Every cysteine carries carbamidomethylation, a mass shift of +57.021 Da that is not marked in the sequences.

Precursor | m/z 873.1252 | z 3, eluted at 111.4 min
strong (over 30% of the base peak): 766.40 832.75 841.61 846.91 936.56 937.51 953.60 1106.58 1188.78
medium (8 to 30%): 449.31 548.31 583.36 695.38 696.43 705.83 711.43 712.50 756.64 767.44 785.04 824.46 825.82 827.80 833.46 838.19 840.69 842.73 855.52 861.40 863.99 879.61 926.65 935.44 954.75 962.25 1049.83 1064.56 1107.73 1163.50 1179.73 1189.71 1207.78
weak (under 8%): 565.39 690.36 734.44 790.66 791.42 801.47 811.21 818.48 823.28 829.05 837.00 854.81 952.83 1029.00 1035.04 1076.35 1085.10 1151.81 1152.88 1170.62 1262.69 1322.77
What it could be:
- IKPGDTIVEPTSGN(+0.98)TGIGLAFVCAAK - 95%
Theoretical neutral mass: 2616.3469 Da
Mass error: +2.6 ppm
Matched intensity: 62%
Backbone bonds with an ion: 14 of 25
From protein: Cysteine synthase (cysK, P63870)
Protein's organism: Staphylococcus aureus
Neutral mass: 2616.354 Da
Order not fixed by the main ion series: I1-K2, P3-V8, P10-S12, C23-K26
Identified fragments: 449.31 [y4]; 548.31 [y5]; 695.38 [y6]; 766.40 [y7]; 879.61 [y8]; 936.56 [y9]; 1106.58 [y11]; 1207.78 [y12]; 1322.77 [y13]; 690.36 [y14 2+]; 1188.78 [y24 2+]; 824.46 [b8]; 953.60 [b9]; 705.83 [b14 2+]; 756.64 [b15 2+]; 785.04 [b16 2+]; 841.61 [b17 2+]; 926.65 [b19 2+]; 962.25 [b20 2+]; 1085.10 [b22 2+]; 1179.73 [y24-H2O 2+]; 935.44 [b9-H2O]; 832.75 [y17 2+ or b17-H2O 2+]; 696.43 [y6 isotope]; 767.44 [y7 isotope]; 937.51 [y9 isotope]; 954.75 [b9 isotope]; 1107.73 [y11 isotope]

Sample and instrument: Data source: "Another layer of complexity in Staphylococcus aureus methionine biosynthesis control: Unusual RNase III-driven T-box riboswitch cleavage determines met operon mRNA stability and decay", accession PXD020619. Derived from Staphylococcus aureus subsp. aureus str. Newman. Conditions of this sample: strain: Newman; material: cells; medium: chemically defined medium without methionine; treatment: methionine addition after methionine deprivation; dose: 10 mM methionine; time: 240 min after methionine addition; method: Orbitrap Elite, label-free. Peptides were generated by digestion with trypsin. Spectra were acquired by CID fragmentation. Fragment tolerance: 0.5 m/z.